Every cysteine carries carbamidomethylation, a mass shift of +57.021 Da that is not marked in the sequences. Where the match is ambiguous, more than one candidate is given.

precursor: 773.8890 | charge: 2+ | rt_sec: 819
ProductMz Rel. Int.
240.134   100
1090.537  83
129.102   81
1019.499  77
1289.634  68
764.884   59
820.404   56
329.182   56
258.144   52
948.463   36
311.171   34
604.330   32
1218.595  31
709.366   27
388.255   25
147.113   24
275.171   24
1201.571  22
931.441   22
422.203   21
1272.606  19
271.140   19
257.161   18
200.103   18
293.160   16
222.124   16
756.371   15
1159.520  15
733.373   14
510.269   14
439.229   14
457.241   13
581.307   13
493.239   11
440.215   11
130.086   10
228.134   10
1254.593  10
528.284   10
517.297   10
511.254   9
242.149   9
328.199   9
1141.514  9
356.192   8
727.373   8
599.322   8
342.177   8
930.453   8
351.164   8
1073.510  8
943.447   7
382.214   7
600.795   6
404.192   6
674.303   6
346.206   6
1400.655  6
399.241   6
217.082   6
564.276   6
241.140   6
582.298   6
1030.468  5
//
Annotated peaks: b2-18 (240.134), y10 (1090.537), y1-18 (129.102), y9 (1019.499), y12 (1289.634), parent-18^2 (764.884), y7 (820.404), b3 (329.182), b2 (258.144), y8 (948.463), b3-18 (311.171), y5 (604.330), y11 (1218.595), y13^2 (709.366), y3 (388.255), y1 (147.113), y2 (275.171), y11-17 (1201.571), y8-17 (931.441), b12 (1272.606), int AQA (271.140), y2-18 (257.161), int AQ (200.103), b11 (1159.520), y6 (733.373), b5-18 (510.269), b4-18 (439.229), b4 (457.241), b6-18 (581.307), b4-17 (440.215), y1-17 (130.086), b12-18 (1254.593), y4 (517.297), b5-17 (511.254), int LQ (242.149), int KAQ (328.199), b11-18 (1141.514), b7 (727.373), int AQAA (342.177), y8-18 (930.453), y10-17 (1073.510), b9 (943.447), y11-18^2 (600.795), b13 (1400.655), int SE (217.082)
Peptide call: EKAQAAQSESELQK [confident]
Formula: C63H107N19O26; Error: -0.0 ppm; Explained intensity: 87%; Cleavages seen: 13 of 13; Precursor neutral mass: 1545.763 Da; Residues whose order the peaks leave open: none

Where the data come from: Recorded for this sample: run type: standard. Note that fragmentation was by HCD. Origin: chemical peptide synthesis.